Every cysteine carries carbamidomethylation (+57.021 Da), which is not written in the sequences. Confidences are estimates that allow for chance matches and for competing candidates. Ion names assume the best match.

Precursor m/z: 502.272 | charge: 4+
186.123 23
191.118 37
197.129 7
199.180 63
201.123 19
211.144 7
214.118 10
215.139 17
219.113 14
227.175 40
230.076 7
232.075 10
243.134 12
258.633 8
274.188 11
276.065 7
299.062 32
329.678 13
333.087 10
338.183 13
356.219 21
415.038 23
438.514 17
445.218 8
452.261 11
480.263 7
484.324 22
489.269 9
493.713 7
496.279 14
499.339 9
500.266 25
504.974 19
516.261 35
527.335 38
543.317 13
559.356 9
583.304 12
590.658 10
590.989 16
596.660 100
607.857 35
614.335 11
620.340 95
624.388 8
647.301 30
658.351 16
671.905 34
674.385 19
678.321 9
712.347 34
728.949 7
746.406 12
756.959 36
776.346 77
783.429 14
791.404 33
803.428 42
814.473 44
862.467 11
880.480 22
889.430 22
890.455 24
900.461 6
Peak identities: 274.19 y2; 484.32 y4; 607.86 y10 2+; 671.91 y11 2+; 756.96 y13 2+; 504.97 y13 3+; 814.47 y14 2+; 543.32 y14 3+; 596.66 y15 3+; 620.34 y16 3+; 219.11 b2; 191.12 a2; 333.09 CDG internal
Peptide candidates:
1) FACDGLKTQRLTMPLVR (confident, 99%)
Mods: only the fixed ones; Formula: C87H148N26O24S2; Monoisotopic mass: 2005.0601 Da; Matched intensity: 33%; Backbone bonds with an ion: 8 of 16; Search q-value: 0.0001; Neutral mass: 2005.059 Da; Residues the ladder does not order: G5-L6, T8-M13, P14-L15, V16-R17

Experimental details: Sample species: Thermochaetoides thermophila. Protease: trypsin. Run on Orbitrap Fusion Lumos, fragmented with HCD.